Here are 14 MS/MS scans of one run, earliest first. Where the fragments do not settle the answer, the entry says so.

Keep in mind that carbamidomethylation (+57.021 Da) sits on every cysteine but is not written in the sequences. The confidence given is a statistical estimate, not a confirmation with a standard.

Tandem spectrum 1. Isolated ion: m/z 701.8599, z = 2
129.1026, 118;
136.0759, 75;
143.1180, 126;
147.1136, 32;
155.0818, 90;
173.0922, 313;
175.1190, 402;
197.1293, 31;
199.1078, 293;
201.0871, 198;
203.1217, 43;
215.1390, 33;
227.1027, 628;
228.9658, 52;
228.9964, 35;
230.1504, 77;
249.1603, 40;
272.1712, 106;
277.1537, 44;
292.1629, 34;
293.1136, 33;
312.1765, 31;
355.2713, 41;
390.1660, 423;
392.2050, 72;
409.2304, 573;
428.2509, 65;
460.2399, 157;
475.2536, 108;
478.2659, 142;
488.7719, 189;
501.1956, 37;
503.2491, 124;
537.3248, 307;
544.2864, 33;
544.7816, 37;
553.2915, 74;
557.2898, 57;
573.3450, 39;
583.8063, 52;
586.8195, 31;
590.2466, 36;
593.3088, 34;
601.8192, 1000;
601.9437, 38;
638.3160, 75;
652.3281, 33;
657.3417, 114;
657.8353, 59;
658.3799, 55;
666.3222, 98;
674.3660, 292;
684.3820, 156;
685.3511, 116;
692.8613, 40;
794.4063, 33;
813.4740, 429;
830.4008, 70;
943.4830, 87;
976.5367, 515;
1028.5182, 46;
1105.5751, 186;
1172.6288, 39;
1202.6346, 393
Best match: AEPEYLYKPHR
Chance of being right: 99%
Intensity explained: 71%
Fragment annotation: 601.8192 = y(9)^2 | 227.1027 = internal-EP | 409.2304 = y(3) | 976.5367 = y(7) | 813.4740 = y(6) | 390.1660 = internal-PEY | 175.1190 = y(1) | 1202.6346 = y(9) | 173.0922 = a(2) | 537.3248 = y(4) | 199.1078 = internal-EP-CO | 201.0871 = b(2) | 488.7719 = y(7)^2 | 1105.5751 = y(8) | 503.2491 = internal-PEYL | 657.3417 = y(10)-H2O^2 | 136.0759 = imm(Y) | 553.2915 = y(8)^2 | 392.2050 = y(3)-NH3 | 277.1537 = internal-YL | 249.1603 = internal-YL-CO | 544.7816 = y(8)-NH3^2 | 590.2466 = b(5) | 292.1629 = internal-YK | 593.3088 = y(9)-NH3^2 | 293.1136 = internal-EY | 794.4063 = internal-PEYLYK | 544.2864 = y(8)-H2O^2 | 312.1765 = y(2)

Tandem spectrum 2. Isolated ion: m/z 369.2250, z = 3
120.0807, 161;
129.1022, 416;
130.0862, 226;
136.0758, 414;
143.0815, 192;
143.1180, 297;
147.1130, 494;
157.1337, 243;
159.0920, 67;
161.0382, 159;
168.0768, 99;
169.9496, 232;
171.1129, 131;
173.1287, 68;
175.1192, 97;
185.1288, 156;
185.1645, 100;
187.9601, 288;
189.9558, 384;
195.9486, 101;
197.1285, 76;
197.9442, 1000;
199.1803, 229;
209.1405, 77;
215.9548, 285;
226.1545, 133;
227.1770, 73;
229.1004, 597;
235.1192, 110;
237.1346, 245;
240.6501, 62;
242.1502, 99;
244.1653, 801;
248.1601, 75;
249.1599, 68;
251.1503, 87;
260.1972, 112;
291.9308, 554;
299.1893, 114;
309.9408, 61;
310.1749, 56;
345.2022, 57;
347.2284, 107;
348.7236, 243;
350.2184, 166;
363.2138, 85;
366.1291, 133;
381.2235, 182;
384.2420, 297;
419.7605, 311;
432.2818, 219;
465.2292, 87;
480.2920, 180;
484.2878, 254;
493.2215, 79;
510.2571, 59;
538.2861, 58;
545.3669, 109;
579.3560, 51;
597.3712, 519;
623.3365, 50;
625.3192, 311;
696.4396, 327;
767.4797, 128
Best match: KITSPGYIVK
Chance of being right: 60%
Close rivals: anything else 40%
Fragment annotation: 147.1130 = y(1) | 129.1022 = y(1)-H2O | 136.0758 = imm(Y) | 130.0862 = y(1)-NH3 | 579.3560 = y(5)

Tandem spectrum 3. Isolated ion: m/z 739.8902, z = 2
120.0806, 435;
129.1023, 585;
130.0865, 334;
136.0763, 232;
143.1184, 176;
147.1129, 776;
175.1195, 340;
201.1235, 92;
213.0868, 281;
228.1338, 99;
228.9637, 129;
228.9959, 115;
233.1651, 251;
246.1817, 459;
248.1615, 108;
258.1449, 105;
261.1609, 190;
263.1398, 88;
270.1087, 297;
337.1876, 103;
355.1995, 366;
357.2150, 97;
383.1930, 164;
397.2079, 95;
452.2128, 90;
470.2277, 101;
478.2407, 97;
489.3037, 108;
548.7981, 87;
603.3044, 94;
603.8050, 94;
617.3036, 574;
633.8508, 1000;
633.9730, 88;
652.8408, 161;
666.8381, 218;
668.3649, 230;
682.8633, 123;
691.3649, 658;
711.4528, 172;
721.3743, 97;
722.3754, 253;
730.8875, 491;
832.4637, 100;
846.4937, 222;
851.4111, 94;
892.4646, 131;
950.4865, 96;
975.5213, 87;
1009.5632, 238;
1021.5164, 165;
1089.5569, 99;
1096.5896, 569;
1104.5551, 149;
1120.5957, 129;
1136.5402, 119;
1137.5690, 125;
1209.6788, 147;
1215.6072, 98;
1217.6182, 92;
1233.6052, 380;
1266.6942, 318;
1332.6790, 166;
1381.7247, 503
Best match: DPKEIYKTEVEK
Chance of being right: 45%
Close rivals: DPKEIYKTEEVK 40%; anything else 15%
Fragment annotation, taking the likeliest candidate: 633.8508 = y(10)^2 | 147.1129 = y(1) | 129.1023 = y(1)-H2O | 730.8875 = precursor-H2O^2 | 355.1995 = internal-PKE | 130.0865 = y(1)-NH3 | 1266.6942 = y(10) | 213.0868 = b(2) | 1009.5632 = y(8) | 136.0763 = imm(Y) | 666.8381 = b(11)^2 | 1332.6790 = b(11) | 1104.5551 = b(9) | 1120.5957 = y(9)-H2O | 258.1449 = y(2)-H2O | 337.1876 = internal-PKE-H2O | 470.2277 = b(4) | 357.2150 = y(3)-H2O | 452.2128 = b(4)-H2O | 975.5213 = b(8)

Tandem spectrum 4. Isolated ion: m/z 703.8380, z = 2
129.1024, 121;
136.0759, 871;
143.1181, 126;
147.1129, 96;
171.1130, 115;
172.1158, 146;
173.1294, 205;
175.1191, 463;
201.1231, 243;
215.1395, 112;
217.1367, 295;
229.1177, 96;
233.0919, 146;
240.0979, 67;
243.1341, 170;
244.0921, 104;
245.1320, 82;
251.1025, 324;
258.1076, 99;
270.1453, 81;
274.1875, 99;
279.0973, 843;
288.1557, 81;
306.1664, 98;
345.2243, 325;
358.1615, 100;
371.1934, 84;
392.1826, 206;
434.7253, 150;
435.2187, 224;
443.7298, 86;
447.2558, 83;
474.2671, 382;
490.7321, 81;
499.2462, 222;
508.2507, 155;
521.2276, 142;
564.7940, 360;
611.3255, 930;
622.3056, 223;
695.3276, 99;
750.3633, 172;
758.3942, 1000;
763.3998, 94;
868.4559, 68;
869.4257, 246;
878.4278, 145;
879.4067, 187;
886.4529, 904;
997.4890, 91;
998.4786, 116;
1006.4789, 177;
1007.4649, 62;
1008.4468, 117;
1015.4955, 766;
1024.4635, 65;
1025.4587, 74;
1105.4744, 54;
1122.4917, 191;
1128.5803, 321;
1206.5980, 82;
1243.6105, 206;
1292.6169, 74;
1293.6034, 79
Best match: YDLEQFHEAVR
Chance of being right: 99%
Intensity explained: 77%
Fragment annotation: 758.3942 = y(6) | 611.3255 = y(5) | 886.4529 = y(7) | 136.0759 = imm(Y) | 279.0973 = b(2) | 1015.4955 = y(8) | 175.1191 = y(1) | 474.2671 = y(4) | 564.7940 = y(9)^2 | 345.2243 = y(3) | 251.1025 = a(2) | 1128.5803 = y(9) | 869.4257 = y(7)-NH3 | 201.1231 = internal-DL-CO | 435.2187 = y(7)-NH3^2 | 622.3056 = y(10)^2 | 499.2462 = y(8)-H2O^2 | 392.1826 = b(3) | 1243.6105 = y(10) | 243.1341 = internal-LE | 508.2507 = y(8)^2 | 434.7253 = y(7)-H2O^2 | 521.2276 = b(4) | 143.1181 = internal-AV-CO | 171.1130 = internal-AV | 215.1395 = internal-LE-CO | 358.1615 = internal-DLE | 695.3276 = precursor-NH3^2 | 258.1076 = internal-EQ | 274.1875 = y(2) | 306.1664 = y(5)^2 | 229.1177 = internal-DL | 997.4890 = y(8)-H2O | 443.7298 = y(7)^2 | 371.1934 = internal-LEQ | 240.0979 = internal-EQ-H2O

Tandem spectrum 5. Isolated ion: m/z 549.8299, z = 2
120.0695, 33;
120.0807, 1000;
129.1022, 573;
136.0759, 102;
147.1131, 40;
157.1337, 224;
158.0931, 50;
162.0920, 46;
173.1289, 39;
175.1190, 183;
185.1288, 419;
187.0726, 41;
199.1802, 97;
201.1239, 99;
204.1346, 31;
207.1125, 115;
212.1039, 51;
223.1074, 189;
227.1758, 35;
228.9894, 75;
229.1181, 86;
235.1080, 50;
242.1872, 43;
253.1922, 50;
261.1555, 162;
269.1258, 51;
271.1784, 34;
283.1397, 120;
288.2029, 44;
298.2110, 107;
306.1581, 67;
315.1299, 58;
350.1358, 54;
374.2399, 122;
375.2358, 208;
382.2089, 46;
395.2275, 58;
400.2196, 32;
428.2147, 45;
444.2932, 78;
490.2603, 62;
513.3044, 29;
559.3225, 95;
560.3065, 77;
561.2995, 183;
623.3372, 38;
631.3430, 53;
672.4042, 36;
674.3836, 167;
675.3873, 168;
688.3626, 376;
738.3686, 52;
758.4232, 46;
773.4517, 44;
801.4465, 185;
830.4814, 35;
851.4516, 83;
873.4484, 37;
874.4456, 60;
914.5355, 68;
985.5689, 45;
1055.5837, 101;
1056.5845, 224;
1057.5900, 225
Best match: IAILGAGEIGGK
Chance of being right: 99%
Intensity explained: 34%
Fragment annotation: 129.1022 = y(1)-H2O | 185.1288 = b(2) | 688.3626 = y(8) | 157.1337 = a(2) | 801.4465 = y(9) | 261.1555 = y(3) | 374.2399 = y(4) | 298.2110 = b(3) | 560.3065 = y(6) | 914.5355 = y(10) | 315.1299 = internal-GAGE | 631.3430 = y(7) | 985.5689 = y(11) | 147.1131 = y(1) | 204.1346 = y(2)

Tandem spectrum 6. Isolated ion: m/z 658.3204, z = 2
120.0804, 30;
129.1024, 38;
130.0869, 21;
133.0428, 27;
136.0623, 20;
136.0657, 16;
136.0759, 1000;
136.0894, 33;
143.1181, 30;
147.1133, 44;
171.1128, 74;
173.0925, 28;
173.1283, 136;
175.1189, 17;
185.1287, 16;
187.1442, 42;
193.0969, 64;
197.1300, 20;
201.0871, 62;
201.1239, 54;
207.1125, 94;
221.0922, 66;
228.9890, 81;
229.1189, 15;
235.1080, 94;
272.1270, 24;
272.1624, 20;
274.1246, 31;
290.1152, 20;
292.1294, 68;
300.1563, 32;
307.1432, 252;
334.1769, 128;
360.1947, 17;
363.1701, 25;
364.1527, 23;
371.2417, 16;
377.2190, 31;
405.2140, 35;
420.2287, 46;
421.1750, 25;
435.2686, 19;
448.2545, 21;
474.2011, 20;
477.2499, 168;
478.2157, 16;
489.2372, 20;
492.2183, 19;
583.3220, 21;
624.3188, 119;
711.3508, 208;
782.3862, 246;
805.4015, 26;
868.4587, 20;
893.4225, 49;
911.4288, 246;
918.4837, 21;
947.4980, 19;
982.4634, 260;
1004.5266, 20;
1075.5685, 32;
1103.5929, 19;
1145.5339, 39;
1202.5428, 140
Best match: LGYAEASFGLCK
Chance of being right: 99%
Intensity explained: 83%
Fragment annotation: 136.0759 = imm(Y) | 982.4634 = y(9) | 307.1432 = y(2) | 782.3862 = y(7) | 911.4288 = y(8) | 711.3508 = y(6) | 477.2499 = y(4) | 1202.5428 = y(11) | 334.1769 = b(3) | 624.3188 = y(5) | 207.1125 = internal-YA-CO | 235.1080 = internal-YA | 171.1128 = b(2) | 292.1294 = internal-GYA | 221.0922 = internal-GY | 193.0969 = internal-GY-CO | 201.0871 = internal-AE | 893.4225 = y(8)-H2O | 420.2287 = y(3) | 147.1133 = y(1) | 1145.5339 = y(10) | 129.1024 = y(1)-H2O | 405.2140 = b(4) | 377.2190 = a(4) | 274.1246 = internal-LC | 120.0804 = imm(F) | 143.1181 = a(2) | 173.0925 = internal-AE-CO | 133.0428 = imm(C(cam)) | 421.1750 = internal-GYAE | 363.1701 = internal-ASFG | 272.1270 = internal-AEA | 364.1527 = internal-YAE | 130.0869 = y(1)-NH3 | 290.1152 = y(2)-NH3 | 478.2157 = internal-FGLC

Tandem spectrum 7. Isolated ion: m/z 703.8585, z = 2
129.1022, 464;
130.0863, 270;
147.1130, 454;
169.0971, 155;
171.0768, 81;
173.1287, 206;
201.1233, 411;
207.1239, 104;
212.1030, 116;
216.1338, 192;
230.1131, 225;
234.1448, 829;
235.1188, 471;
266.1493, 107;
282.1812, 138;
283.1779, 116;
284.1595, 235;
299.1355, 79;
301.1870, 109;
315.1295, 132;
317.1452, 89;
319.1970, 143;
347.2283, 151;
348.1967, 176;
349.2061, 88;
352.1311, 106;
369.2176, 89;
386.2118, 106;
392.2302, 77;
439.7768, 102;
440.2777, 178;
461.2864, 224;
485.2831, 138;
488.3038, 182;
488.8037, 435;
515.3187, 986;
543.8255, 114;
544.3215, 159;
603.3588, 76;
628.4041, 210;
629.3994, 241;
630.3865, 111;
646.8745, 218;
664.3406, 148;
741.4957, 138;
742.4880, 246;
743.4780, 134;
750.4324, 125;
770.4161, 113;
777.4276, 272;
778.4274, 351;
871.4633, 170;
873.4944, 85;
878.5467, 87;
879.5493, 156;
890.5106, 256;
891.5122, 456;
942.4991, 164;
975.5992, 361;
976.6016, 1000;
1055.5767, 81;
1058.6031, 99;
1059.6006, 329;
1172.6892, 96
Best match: GFM[Oxidation]LATGIDVPNR
Chance of being right: 90%
Intensity explained: 7%
Fragment annotation: 348.1967 = y(6)-H2O^2 | 871.4633 = y(8) | 942.4991 = y(9) | 485.2831 = y(4) | 770.4161 = y(7) | 386.2118 = y(3) | 352.1311 = b(3) | 1055.5767 = y(10)

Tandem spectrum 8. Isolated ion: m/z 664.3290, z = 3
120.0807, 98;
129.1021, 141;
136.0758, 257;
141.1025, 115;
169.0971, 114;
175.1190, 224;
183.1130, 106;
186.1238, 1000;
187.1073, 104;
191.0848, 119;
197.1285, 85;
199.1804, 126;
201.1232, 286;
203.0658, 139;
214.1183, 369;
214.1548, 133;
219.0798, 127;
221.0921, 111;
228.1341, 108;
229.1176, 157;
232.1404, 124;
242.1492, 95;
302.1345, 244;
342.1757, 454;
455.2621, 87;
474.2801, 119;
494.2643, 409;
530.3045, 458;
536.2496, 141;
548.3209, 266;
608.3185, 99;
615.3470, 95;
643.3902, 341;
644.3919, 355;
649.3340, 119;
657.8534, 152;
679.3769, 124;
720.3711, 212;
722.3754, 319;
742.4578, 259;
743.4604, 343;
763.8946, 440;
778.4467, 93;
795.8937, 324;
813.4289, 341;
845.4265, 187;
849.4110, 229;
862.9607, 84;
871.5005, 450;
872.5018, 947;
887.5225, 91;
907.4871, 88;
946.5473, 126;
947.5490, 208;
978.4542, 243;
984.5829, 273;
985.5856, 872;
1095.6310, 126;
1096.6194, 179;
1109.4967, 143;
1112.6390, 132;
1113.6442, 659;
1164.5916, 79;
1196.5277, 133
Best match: SDVVM[Oxidation]EVLDSREPELTR
Chance of being right: 99%
Intensity explained: 28%
Fragment annotation: 186.1238 = y(3)-H2O^2 | 763.8946 = y(13)-CH4SO^2 | 494.2643 = y(8)^2 | 813.4289 = y(14)-CH4SO^2 | 795.8937 = y(13)^2 | 722.3754 = y(12)^2 | 302.1345 = b(3) | 849.4110 = b(15)-H2O^2 | 175.1190 = y(1) | 845.4265 = y(14)^2 | 657.8534 = y(11)^2 | 203.0658 = b(2) | 649.3340 = y(11)-NH3^2 | 608.3185 = y(10)^2 | 615.3470 = y(5)
Another precursor seems to contribute: MSMEEAITEMR/2 at m/z 664.29, with 219.0798 = b(2) | 536.2496 = y(4) | 720.3711 = y(6) | 978.4542 = y(8) | 1109.4967 = y(9) | 1196.5277 = y(10)

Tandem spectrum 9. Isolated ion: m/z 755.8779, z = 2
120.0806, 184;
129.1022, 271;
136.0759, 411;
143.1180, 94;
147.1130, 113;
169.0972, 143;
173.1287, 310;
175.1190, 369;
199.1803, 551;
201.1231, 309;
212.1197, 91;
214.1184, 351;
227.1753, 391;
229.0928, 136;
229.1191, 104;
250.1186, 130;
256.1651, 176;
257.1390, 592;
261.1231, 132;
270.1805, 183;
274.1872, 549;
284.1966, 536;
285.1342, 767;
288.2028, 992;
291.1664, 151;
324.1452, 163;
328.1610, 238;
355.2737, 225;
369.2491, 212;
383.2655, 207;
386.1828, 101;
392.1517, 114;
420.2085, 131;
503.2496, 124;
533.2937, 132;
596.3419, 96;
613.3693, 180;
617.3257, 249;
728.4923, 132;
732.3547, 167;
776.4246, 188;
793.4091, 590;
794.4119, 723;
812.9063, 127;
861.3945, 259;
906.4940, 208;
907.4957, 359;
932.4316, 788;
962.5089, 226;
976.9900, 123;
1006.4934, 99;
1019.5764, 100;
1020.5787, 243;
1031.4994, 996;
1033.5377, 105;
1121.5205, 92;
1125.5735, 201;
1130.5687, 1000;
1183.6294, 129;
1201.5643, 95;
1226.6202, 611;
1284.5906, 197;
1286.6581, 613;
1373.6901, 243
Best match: HFTYWYPLDLR
Chance of being right: 99%
Intensity explained: 27%
Fragment annotation: 288.2028 = y(2) | 285.1342 = b(2) | 1226.6202 = y(9) | 257.1390 = a(2) | 136.0759 = imm(Y) | 175.1190 = y(1) | 1373.6901 = y(10) | 962.5089 = y(7) | 1125.5735 = y(8) | 776.4246 = y(6) | 120.0806 = imm(F) | 613.3693 = y(5) | 386.1828 = b(3) | 596.3419 = y(5)-NH3
Another precursor seems to contribute: VNNYLLPYLESGK/2 at m/z 755.40, with 147.1130 = y(1) | 214.1184 = b(2) | 291.1664 = y(3) | 328.1610 = b(3) | 420.2085 = y(4) | 533.2937 = y(5) | 793.4091 = y(7) | 906.4940 = y(8) | 1019.5764 = y(9)

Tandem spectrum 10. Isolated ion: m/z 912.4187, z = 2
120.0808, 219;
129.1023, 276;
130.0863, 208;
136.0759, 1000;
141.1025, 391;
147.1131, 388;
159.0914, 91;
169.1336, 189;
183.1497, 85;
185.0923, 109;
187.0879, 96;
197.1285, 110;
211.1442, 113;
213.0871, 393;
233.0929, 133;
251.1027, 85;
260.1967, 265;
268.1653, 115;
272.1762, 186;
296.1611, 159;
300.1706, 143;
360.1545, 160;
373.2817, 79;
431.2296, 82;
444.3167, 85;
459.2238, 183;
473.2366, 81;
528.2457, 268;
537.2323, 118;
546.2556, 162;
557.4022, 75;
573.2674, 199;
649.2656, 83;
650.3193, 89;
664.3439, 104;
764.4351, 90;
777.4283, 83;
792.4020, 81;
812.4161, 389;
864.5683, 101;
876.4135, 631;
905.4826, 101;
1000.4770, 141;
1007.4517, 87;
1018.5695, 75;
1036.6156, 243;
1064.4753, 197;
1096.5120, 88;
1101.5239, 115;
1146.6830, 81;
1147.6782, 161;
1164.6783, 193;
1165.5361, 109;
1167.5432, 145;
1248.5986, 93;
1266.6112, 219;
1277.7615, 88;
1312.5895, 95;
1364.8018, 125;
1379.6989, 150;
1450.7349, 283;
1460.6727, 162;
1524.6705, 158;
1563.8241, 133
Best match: LWPDFTGMPEIGM[Oxidation]GEK
Chance of being right: 99%
Intensity explained: 37%
Fragment annotation: 876.4135 = y(8) | 812.4161 = y(8)-CH4SO | 147.1131 = y(1) | 129.1023 = y(1)-H2O | 120.0808 = imm(F) | 130.0863 = y(1)-NH3 | 1064.4753 = y(10) | 272.1762 = a(2) | 1460.6727 = y(14)-CH4SO | 360.1545 = internal-PDF | 1524.6705 = y(14) | 300.1706 = b(2) | 1000.4770 = y(10)-CH4SO | 537.2323 = y(5) | 1101.5239 = y(11)-CH4SO | 1312.5895 = y(12) | 1248.5986 = y(12)-CH4SO | 159.0914 = imm(W) | 650.3193 = y(6) | 1007.4517 = y(9) | 649.2656 = internal-PDFTGM | 473.2366 = y(5)-CH4SO

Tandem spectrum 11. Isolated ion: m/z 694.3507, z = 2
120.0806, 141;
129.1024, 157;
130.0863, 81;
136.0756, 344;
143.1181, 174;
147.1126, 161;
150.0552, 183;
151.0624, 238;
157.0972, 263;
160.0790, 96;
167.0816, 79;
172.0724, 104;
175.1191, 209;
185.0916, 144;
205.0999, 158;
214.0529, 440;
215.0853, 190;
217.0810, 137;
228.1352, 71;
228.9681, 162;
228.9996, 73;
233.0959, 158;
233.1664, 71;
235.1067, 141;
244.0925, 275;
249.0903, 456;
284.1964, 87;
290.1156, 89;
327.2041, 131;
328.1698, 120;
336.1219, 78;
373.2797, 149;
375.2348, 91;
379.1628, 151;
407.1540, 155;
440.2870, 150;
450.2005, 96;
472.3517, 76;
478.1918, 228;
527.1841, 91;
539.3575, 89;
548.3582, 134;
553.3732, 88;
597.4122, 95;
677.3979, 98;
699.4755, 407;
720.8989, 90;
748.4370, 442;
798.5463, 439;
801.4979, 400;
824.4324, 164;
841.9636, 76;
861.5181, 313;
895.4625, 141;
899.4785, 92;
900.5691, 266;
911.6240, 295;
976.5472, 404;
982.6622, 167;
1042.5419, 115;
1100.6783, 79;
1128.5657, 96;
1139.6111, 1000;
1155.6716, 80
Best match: TM[Oxidation]YDIAEFILR
Chance of being right: 99%
Intensity explained: 32%
Fragment annotation: 1139.6111 = y(9) | 249.0903 = b(2) | 748.4370 = y(6) | 976.5472 = y(8) | 136.0756 = imm(Y) | 861.5181 = y(7) | 175.1191 = y(1) | 185.0916 = b(2)-CH4SO | 120.0806 = imm(F) | 548.3582 = y(4) | 677.3979 = y(5) | 527.1841 = b(4)
Another precursor seems to contribute: AGDYAIVGVAVLLK/2 at m/z 694.91, with 147.1126 = y(1) | 244.0925 = b(3) | 373.2797 = y(3) | 407.1540 = b(4) | 472.3517 = y(4) | 478.1918 = b(5) | 699.4755 = y(7) | 798.5463 = y(8) | 911.6240 = y(9) | 982.6622 = y(10)

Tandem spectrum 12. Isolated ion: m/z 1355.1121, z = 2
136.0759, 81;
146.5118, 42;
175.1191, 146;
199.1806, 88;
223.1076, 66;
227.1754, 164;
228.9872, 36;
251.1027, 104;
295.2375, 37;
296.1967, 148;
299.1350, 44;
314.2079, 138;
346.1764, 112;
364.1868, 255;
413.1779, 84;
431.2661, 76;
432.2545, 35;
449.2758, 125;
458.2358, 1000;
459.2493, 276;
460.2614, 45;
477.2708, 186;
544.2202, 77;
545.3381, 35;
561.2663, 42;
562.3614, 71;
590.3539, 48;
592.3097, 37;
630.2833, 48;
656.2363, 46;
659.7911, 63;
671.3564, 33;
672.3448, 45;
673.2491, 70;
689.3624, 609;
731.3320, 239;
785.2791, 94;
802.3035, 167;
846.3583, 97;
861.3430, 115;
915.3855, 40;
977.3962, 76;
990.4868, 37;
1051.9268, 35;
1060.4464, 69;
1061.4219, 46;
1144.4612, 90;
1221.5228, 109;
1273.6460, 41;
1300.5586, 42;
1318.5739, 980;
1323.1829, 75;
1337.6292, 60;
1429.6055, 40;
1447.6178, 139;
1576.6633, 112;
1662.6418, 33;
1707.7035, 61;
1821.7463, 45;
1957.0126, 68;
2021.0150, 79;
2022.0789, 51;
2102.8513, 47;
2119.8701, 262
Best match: LLSYLPSNNMEEPPFMDTGDPADR
Chance of being right: 99%
Intensity explained: 69%
Fragment annotation: 458.2358 = y(4) | 1318.5739 = y(12) | 2119.8701 = y(19) | 364.1868 = internal-LSY | 731.3320 = y(7) | 477.2708 = b(4) | 227.1754 = b(2) | 296.1967 = b(3)-H2O | 175.1191 = y(1) | 1447.6178 = y(13) | 314.2079 = b(3) | 449.2758 = a(4) | 1576.6633 = y(14) | 346.1764 = internal-LSY-H2O | 1221.5228 = y(11) | 251.1027 = internal-SY | 846.3583 = y(8) | 199.1806 = a(2) | 413.1779 = internal-PSNN | 136.0759 = imm(Y) | 544.2202 = internal-PSNNM | 977.3962 = y(9) | 562.3614 = a(5) | 1060.4464 = y(19)^2 | 223.1076 = internal-SY-CO | 659.7911 = y(12)^2 | 1707.7035 = y(15) | 630.2833 = y(6) | 590.3539 = b(5) | 2102.8513 = y(19)-NH3 | 1821.7463 = y(16) | 299.1350 = internal-PSN | 1300.5586 = y(12)-H2O | 1429.6055 = y(13)-H2O | 1051.9268 = y(19)-NH3^2

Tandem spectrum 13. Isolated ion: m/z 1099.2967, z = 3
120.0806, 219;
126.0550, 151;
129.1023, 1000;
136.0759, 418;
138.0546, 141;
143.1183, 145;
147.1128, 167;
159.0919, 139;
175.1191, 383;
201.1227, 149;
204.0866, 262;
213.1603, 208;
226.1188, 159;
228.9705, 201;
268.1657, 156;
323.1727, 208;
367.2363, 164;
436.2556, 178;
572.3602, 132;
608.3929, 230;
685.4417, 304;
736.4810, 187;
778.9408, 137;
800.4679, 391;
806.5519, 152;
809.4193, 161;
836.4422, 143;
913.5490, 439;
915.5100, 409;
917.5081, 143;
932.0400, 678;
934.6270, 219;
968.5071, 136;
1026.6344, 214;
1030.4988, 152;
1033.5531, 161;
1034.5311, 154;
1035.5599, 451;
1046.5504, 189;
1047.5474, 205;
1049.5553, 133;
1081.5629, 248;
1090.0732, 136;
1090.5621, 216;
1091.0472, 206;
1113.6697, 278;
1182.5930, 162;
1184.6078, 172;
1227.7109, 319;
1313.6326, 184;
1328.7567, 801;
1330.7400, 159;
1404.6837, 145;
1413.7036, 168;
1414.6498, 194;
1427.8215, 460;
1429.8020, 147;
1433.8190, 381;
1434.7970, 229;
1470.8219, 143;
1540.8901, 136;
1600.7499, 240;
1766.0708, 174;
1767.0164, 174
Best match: VVKPGLVIQPNSNSPPQLVTNSLIDINLGIR
Chance of being right: 90%
Intensity explained: 39%
Fragment annotation: 1328.7567 = y(12) | 932.0400 = y(17)^2 | 1427.8215 = y(13) | 913.5490 = y(8) | 800.4679 = y(7) | 175.1191 = y(1) | 1433.8190 = b(14) | 1227.7109 = y(11) | 685.4417 = y(6) | 1113.6697 = y(10) | 934.6270 = b(9) | 1026.6344 = y(9) | 323.1727 = internal-PPQ | 436.2556 = internal-PPQL | 367.2363 = internal-PGLV | 268.1657 = internal-PGL | 806.5519 = b(8) | 1540.8901 = y(14) | 572.3602 = y(5)

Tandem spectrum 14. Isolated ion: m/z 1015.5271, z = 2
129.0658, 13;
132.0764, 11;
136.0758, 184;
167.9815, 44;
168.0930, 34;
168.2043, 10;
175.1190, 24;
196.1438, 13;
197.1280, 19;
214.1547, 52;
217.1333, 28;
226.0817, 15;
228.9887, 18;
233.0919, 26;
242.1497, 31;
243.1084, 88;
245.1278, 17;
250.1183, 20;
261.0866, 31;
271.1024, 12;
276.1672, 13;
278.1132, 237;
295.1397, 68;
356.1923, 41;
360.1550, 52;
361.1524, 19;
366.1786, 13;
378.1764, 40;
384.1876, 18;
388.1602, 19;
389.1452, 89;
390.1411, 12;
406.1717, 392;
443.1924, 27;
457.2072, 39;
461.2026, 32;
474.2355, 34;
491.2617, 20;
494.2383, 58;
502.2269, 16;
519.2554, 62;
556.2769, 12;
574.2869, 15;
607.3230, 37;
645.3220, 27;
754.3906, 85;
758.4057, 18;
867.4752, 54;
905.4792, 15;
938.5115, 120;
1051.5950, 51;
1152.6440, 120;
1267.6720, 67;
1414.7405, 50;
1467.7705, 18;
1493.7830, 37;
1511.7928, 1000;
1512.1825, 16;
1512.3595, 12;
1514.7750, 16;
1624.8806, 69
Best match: YNQLPFDTIALFISMTR
Chance of being right: 99%
Intensity explained: 86%
Fragment annotation: 1511.7928 = y(13) | 406.1717 = b(3) | 278.1132 = b(2) | 136.0758 = imm(Y) | 938.5115 = y(8) | 1152.6440 = y(10) | 389.1452 = b(3)-NH3 | 243.1084 = internal-NQ | 754.3906 = y(6) | 1624.8806 = y(14) | 1267.6720 = y(11) | 519.2554 = b(4) | 494.2383 = y(4) | 867.4752 = y(7) | 214.1547 = internal-QL-CO | 360.1550 = internal-PFD | 1051.5950 = y(9) | 1414.7405 = y(12) | 356.1923 = internal-NQL | 378.1764 = a(3) | 607.3230 = y(5) | 1493.7830 = y(13)-H2O | 461.2026 = internal-PFDT | 242.1497 = internal-QL | 261.0866 = b(2)-NH3 | 217.1333 = internal-PF-CO | 645.3220 = internal-PFDTIA | 175.1190 = y(1) | 250.1183 = a(2) | 491.2617 = a(4) | 388.1602 = b(3)-H2O | 245.1278 = internal-PF | 502.2269 = b(4)-NH3 | 574.2869 = internal-PFDTI | 276.1672 = y(2)

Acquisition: Sample conditions: organism: Metallosphaera javensis; material: whole cells; treatment: none (host monoculture). The protease here was trypsin. Instrument and fragmentation method: Orbitrap Exploris 480, HCD.